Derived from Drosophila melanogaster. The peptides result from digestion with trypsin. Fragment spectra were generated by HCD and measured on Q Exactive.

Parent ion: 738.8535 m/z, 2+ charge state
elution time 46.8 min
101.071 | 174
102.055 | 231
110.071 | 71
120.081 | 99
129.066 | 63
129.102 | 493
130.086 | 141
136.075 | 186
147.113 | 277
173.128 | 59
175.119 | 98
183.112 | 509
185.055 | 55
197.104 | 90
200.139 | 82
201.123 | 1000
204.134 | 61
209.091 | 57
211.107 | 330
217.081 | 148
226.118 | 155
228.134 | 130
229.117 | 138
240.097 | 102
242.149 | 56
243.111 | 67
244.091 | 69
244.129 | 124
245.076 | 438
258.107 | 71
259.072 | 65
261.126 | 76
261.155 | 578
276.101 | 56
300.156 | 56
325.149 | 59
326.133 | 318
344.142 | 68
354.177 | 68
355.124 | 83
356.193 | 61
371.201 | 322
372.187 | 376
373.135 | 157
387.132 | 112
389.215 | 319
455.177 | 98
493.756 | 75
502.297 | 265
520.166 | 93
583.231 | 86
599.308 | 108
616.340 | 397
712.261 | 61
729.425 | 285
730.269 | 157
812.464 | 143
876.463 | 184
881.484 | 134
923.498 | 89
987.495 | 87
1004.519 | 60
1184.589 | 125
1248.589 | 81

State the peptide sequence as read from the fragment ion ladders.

Precursor neutral mass is 1475.692 Da (m/z 738.8535, charge state 2+).

y ladder (C-terminus first), start = water + proton (19.018):
y1 147.113: +128.095 = K
y2 261.155: +114.042 = N
y3 389.215: +128.060 = Q
y4 502.297: +113.082 = L/I
y5 616.340: +114.043 = N
y6 729.425: +113.085 = L/I
y7 876.463: +147.038 = M(+15.99)
y8 1004.519: +128.056 = Q
y10 1248.589: +244.070 = maybe D + E, or M(+15.99) + P; order not shown
The last y ion falls 228.11 short of MH+, which corresponds to maybe D + L/I, or E + V, or M + P; order not shown

Series: b; read from: N-terminus; start: a proton (1.007):
b2 229.117: +228.110 = maybe D + L/I, or E + V, or M + P; order not shown
b3 344.142: +115.025 = D

Joining the ladders at b 344.142 and y 1004.519: 129.05 = E

Partial sequence: <228.110>DEQM[Oxidation]LNLQNK. Each L may be isoleucine.

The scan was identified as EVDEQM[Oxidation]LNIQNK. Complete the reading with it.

EV weighs 228.111, for the gap of 228.110.
Peptide mass: 1475.693 Da (calculated).

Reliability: confident
Peak identities:
101.071	Imm-Q
102.055	a1
129.102	y1-18
130.086	y1-17
147.113	y1
200.139	internal LN-28
201.123	a2
211.107	b2-18
217.081	internal DE-28
228.134	internal LN
229.117	b2
240.097	internal EQ-18
242.149	internal IQ
244.129	y2-17
245.076	internal DE
258.107	internal EQ
261.126	internal M[Oxidation]L
261.155	y2
276.101	internal QM[Oxidation]
326.133	b3-18
344.142	b3
355.124	internal DEQ-18
356.193	internal NIQ
371.201	y3-18
372.187	y3-17
373.135	internal DEQ
389.215	y3
455.177	b4-18
502.297	y4
583.231	b5-18
599.308	y5-17
616.340	y5
729.425	y6
730.269	b6-18
812.464	y7-64
876.463	y7
987.495	y8-17
1004.519	y8
1184.589	y10-64
1248.589	y10